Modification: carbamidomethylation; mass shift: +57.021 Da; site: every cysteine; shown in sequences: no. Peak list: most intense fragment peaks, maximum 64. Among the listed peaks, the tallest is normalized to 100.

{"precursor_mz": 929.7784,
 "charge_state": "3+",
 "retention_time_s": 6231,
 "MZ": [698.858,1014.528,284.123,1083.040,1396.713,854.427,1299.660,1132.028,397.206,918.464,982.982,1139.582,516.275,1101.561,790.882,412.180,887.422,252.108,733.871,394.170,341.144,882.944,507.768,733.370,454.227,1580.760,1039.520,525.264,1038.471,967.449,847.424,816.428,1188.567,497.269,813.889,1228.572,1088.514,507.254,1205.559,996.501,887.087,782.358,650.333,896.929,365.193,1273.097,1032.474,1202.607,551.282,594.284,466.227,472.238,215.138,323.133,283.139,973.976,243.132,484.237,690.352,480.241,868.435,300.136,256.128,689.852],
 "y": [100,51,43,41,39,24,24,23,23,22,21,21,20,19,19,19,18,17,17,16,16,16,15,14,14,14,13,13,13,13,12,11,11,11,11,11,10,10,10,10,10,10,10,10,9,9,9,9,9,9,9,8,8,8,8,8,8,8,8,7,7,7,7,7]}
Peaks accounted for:
1205.559 y10
1038.471 y19²⁺
1273.097 y24²⁺
243.132 b2
365.193 y6-H2O²⁺
594.284 y10-H2O²⁺
480.241 b5-H2O
215.138 a2
First choice: LEPSATLPSRGGAESEPETMEGLLCR - uncertain, 60%

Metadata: The analysed material came from Sparus aurata. Sample details: material: skin mucus; treatment: hypoxia. enzyme=trypsin. MS instrument: Q Exactive.